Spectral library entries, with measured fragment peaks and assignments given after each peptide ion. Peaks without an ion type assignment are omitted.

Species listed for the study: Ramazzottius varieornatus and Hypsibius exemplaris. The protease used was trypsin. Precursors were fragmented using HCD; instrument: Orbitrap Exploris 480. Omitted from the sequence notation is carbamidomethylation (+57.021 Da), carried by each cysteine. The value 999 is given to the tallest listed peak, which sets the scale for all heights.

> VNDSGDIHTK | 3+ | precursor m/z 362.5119
[129.10, 212] = y1-18
[130.09, 178] = y1-17
[147.11, 245] = y1
[175.07, 494] = internal DS-28
[185.06, 330] = internal DS-18
[197.09, 284] = b2-17
[202.08, 343] = internal ND-28
[203.07, 219] = internal DS
[214.12, 220] = b2
[230.08, 578] = internal ND
[239.11, 241] = internal HT
[248.16, 596] = y2
[249.66, 243] = y4(2+)
[251.15, 218] = internal IH
[335.68, 276] = y6(2+)
[367.21, 359] = y3-18
[370.19, 143] = y7-18(2+)
[379.19, 316] = y7(2+)
[385.22, 707] = y3
[423.20, 139] = internal GDIH
[427.70, 165] = y8-18(2+)
[480.29, 179] = y4-18
[485.22, 189] = y9-17(2+)
[498.30, 549] = y4
[613.33, 349] = y5
[652.34, 193] = y6-18
[670.35, 999] = y6
[739.37, 173] = y7-18
[757.38, 649] = y7
[872.41, 280] = y8
Assignment confidence: confident

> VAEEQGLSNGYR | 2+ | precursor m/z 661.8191
[143.12, 407] = a2
[171.11, 587] = b2
[175.12, 127] = y1
[201.09, 203] = internal AE
[259.09, 156] = internal EE
[300.16, 230] = b3
[438.72, 118] = y8-18(2+)
[509.25, 133] = y4
[596.28, 472] = y5
[709.36, 236] = y6
[766.38, 999] = y7
[894.45, 617] = y8
[1023.49, 412] = y9
[1135.51, 110] = y10-17
[1152.53, 351] = y10
Assignment confidence: confident

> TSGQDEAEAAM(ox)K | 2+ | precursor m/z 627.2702
[161.09, 901] = a2
[186.09, 368] = internal GQ
[189.09, 663] = b2
[294.15, 386] = y2
[436.22, 559] = y4
[565.27, 330] = y5
[636.30, 568] = y6
[765.34, 321] = y7
[880.38, 999] = y8
[1001.45, 374] = y10-64
[1065.45, 443] = y10
Assignment confidence: confident